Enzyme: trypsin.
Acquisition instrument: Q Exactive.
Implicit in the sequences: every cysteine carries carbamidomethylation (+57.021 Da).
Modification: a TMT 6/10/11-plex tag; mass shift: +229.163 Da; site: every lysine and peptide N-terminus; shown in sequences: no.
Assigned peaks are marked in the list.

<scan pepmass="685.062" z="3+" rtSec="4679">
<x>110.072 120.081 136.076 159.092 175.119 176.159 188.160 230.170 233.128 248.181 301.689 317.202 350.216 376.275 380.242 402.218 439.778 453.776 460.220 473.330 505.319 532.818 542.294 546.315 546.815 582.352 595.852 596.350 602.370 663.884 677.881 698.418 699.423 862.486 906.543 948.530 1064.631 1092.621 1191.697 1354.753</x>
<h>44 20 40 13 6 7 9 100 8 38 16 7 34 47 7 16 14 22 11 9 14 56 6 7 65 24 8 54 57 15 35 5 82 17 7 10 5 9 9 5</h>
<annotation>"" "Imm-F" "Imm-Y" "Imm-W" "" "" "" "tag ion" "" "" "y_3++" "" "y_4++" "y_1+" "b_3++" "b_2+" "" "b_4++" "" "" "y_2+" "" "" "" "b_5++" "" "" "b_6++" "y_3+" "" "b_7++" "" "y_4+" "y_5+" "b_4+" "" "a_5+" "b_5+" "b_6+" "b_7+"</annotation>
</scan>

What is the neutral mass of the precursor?
2052.164 Da, where the mass equals 3 times (m/z − 1.00728).

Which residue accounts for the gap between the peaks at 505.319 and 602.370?
Taking the difference yields 97.051, in agreement with proline (P), residue mass 97.053.

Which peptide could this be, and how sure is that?
GDKFWVYPPEK - 99%

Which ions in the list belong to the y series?
y1, y2, y3, y4 and y5.

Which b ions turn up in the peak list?
b2, b3, b4, b5, b6 and b7.

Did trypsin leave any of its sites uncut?
Missed cleavages: 1; C-terminal to K3.